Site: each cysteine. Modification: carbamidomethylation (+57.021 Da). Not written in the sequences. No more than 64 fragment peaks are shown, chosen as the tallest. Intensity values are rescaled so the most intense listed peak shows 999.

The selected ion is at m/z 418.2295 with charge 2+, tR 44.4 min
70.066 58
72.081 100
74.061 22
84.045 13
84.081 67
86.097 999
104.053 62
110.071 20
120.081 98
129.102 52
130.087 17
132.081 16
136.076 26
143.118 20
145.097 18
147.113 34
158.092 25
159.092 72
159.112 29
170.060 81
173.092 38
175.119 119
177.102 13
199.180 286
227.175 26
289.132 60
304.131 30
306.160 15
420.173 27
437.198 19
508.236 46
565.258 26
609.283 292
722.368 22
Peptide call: LITAMMR (near certain, 99%)
Mods: none; Theoretical neutral mass: 834.4456 Da; Mass error: -1.3 ppm; Matched intensity: 74%; Backbone bonds with an ion: 6 of 6; Order not fixed by the main ion series: none
Fragment ions: 175.12 y1; 306.16 y2; 437.20 y3; 508.24 y4; 609.28 y5; 722.37 y6; 227.18 b2; 158.09 y1-NH3; 289.13 y2-NH3; 420.17 y3-NH3; 199.18 a2; 145.10 int. TA-CO; 173.09 int. TA; 304.13 int. TAM; 74.06 immonium T; 86.10 immonium L/I; 104.05 immonium M

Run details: Organism: Arabidopsis thaliana. Sample details: strain: Col-0; material: roots; treatment: naphthyl acetic acid; dose: 5 µM; time: 3 days after treatment (17 days growth); medium: 0.3x Murashige and Skoog, 1% sucrose, liquid; extract: anti-GFP co-immunoprecipitation of crosslinked microsomes. The enzyme used for digestion was trypsin. Acquisition instrument: Q Exactive.